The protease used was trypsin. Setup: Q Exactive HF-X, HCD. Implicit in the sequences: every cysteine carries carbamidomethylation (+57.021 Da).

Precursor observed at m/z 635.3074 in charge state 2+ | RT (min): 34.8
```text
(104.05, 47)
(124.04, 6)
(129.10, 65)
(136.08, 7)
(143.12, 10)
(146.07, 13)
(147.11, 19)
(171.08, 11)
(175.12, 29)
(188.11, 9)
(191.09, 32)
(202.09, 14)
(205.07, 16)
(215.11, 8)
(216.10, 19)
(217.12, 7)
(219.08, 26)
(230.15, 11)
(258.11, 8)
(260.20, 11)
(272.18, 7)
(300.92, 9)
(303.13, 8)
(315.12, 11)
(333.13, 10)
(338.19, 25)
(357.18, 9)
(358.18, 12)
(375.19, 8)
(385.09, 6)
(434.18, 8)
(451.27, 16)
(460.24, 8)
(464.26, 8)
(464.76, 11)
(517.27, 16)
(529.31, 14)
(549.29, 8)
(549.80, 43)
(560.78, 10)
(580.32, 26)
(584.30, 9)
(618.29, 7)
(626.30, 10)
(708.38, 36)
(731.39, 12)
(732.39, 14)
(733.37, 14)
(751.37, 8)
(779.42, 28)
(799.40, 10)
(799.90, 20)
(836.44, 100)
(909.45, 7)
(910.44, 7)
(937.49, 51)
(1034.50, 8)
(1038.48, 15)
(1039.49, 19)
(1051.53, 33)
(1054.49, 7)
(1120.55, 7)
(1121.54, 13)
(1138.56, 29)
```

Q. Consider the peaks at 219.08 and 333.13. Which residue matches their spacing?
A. The gap equals 114.05 and corresponds to asparagine (N), which has a residue mass of 114.04.

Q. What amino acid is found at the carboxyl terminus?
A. R (arginine).

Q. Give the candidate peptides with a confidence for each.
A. MSNTGAQELYR
Posterior probability: 99%
Lower-ranked matches: none

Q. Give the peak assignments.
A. y7 at 836.44, y8 at 937.49, M immonium at 104.05, y5 at 708.38, y9 at 1051.53, a2 at 191.09, y10 at 1138.56, y1 at 175.12, y6 at 779.42, b2 at 219.08, y4 at 580.32, y2 at 338.19, internal NT at 216.10, y9-H2O^2 at 517.27, y3 at 451.27, internal SN at 202.09, y10-NH3 at 1121.54, b3-H2O at 315.12, b3 at 333.13, y10-H2O^2 at 560.78, parent-H2O^2 at 626.30, internal NT-CO at 188.11, y9-NH3 at 1034.50, y8-H2O^2 at 460.24, internal SNT at 303.13, internal QE at 258.11, b4 at 434.18, Y immonium at 136.08, y10-H2O at 1120.55